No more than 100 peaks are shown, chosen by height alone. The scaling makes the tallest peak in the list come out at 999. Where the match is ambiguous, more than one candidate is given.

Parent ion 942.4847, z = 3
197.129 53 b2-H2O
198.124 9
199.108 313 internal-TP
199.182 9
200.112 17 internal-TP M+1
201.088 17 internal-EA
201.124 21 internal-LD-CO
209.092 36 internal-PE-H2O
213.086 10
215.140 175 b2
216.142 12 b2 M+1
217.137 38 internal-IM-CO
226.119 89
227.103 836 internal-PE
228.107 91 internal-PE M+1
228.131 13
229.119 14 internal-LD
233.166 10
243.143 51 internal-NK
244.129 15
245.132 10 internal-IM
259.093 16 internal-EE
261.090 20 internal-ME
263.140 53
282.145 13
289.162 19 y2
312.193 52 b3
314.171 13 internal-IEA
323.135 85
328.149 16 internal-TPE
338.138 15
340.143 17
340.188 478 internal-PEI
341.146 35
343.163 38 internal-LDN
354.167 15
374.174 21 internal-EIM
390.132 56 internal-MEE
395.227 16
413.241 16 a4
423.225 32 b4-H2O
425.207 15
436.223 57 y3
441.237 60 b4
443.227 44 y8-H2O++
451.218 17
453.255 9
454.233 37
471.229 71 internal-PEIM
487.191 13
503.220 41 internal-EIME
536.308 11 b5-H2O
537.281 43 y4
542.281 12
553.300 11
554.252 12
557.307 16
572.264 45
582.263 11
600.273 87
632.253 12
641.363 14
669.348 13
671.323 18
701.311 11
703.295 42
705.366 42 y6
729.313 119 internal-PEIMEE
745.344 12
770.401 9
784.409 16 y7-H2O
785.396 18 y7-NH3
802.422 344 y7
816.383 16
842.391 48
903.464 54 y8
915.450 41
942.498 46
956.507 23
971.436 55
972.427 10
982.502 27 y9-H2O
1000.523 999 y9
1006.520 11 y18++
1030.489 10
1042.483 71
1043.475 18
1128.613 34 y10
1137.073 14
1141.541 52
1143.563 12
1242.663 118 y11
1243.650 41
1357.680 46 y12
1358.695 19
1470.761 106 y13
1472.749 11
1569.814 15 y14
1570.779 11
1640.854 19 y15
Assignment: LTPEIMEEIEAVLDNKPTPPATFNR
Estimated confidence: very high
Formula: C125H201N31O41S | Precursor error: +0.2 ppm | Protein match: NADP-dependent oxidoreductase domain-containing protein (SMACR_00541, A0A8S8ZX50) | Position in protein: 377-401 | Organism: Sordaria macrospora | Observed mass: 2824.432 Da | Order not fixed by the main ion series: L1-T2, I5-E7, E8-E10, P20-A21, N24-R25

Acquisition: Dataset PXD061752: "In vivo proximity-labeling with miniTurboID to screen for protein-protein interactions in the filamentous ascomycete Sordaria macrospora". The sample originates from Sordaria macrospora. Mycelium grown 3 days in BMM, biotin pulse; lysis, Strep-Tactin affinity capture of biotinylated proteins, SDS-PAGE, in-gel trypsin digestion, C18 StageTips; nanoLC C18 on Q Exactive HF, data-dependent top10 HCD; MaxQuant LFQ. Sample conditions: material: mycelium, biotin affinity-enriched proteins; medium: Biomalt maize medium. Enzyme: trypsin. Instrument: Q Exactive HF. The peak lists were processed by MaxQuant, which moves fragments of known charge to their 1+ m/z.